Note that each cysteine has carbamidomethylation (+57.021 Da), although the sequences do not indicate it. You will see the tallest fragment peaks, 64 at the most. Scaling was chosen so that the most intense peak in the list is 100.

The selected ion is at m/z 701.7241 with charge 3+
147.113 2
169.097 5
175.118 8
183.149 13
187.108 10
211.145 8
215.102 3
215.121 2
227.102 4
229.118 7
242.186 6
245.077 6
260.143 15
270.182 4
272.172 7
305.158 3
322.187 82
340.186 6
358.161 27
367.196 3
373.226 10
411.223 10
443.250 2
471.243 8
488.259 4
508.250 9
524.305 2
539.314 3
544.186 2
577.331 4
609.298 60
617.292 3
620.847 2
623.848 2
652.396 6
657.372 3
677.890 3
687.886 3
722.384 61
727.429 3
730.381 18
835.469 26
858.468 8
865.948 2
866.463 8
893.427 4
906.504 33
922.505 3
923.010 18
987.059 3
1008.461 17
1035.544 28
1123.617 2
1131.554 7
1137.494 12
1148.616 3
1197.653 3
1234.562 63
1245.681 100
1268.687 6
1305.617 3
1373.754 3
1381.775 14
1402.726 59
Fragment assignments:
- 175.118: y1 +R
- 322.187: y2 +F
- 508.250: y4 +AD
- 609.298: y5 +T
- 305.158: y5^2+
- 722.384: y6 +L
- 835.469: y7 +L
- 906.504: y8 +A
- 1035.544: y9 +E
- 1148.616: y10 +L
- 1245.681: y11 +P
- 1373.754: y12 +K
- 922.505: y16^2+
- 260.143: b2 +MK
- 373.226: b3 +L
- 488.259: b4 +D
- 617.292: b5 +E
- 730.381: b6 +L
- 858.468: b7 +K
- 1197.653: b10 +PLE
- 1268.687: b11 +A
- 1381.775: b12 +L
- 183.149: internal PL-CO
- 211.145: internal PL
- 229.118: internal LD
- 242.186: internal KL
- 245.077: internal DE
- 340.186: internal PLE
- 358.161: internal LDE
- 411.223: internal PLEA
- 471.243: internal LDEL
- 524.305: internal PLEAL
Top candidate: MKLDELKPLEALLTADFR (confident)
Mods: none; Formula: C95H159N23O28S; Calculated monoisotopic mass: 2102.1446 Da; Error: +2.8 ppm; Organism: Sordaria macrospora; Neutral mass: 2102.150 Da

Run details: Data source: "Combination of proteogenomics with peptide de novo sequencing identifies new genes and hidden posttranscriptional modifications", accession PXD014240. The specimen is from Sordaria macrospora. The sample: strain: R19027 (wild type); genotype: wild type; genome: PRJNA391581; material: mycelium; time: 7 days; medium: BMM liquid medium; method: trypsin digestion, pH 8. The protease here was trypsin.